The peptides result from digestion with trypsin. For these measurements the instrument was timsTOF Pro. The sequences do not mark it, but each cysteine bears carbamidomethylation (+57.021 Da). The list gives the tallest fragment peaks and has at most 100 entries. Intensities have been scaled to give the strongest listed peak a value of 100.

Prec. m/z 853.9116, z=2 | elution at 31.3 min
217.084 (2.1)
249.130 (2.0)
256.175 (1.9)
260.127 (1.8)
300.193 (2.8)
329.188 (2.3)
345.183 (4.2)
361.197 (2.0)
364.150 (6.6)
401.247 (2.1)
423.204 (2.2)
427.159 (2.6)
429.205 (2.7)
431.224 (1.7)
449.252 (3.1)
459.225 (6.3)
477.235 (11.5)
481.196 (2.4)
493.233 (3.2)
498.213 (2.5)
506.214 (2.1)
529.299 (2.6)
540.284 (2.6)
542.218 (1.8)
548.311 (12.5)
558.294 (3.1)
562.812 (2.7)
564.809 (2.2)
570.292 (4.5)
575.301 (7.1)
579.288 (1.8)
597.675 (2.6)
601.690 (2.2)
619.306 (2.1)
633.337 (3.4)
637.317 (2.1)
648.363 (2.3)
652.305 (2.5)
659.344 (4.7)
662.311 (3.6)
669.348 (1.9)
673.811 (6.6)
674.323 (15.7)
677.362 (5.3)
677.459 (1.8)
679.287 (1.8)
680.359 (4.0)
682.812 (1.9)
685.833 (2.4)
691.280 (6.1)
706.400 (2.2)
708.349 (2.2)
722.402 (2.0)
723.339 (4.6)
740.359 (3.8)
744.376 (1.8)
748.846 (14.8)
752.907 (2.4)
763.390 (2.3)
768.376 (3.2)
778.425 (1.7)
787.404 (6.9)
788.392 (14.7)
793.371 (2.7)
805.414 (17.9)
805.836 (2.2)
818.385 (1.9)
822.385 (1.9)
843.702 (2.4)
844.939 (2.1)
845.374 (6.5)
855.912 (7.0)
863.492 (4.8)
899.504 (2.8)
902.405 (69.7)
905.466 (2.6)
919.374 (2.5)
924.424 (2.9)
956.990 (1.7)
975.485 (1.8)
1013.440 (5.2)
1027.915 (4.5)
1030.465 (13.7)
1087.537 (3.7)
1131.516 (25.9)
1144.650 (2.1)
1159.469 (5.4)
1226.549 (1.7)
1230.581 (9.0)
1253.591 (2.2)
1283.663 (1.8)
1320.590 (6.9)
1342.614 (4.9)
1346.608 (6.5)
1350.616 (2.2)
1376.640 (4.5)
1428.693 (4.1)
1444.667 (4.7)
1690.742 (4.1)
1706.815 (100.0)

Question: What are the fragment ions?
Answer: y(2) +WR = 361.197 | y(4) +VD = 575.301 | y(7) +PDD = 902.405 | y(8) +Q = 1030.465 | y(9) +T = 1131.516 | y(10) +V = 1230.581 | b(3) +FES = 364.150 | b(4) +L = 477.235 | b(6) +VT = 677.362 | b(7) +Q = 805.414 | b(12) = 1346.608 | y(8)-NH3 = 1013.440 | b(4)-H2O = 459.225 | b(5)-H2O = 558.294 | b(6)-H2O = 659.344 | b(7)-H2O = 787.404 | b(7)-NH3 = 788.392 | prec = 1706.815 | internal SLV = 300.193

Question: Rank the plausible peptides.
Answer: FESLVTQPDDVDWR [99%]

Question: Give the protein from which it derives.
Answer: Uncharacterized protein (L916_07245, W2J5T4), residues 273 to 286 (shared; other genes: 1).

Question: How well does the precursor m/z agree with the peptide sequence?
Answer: Referenced to the computed m/z of 853.9047, the error is +8.1 ppm.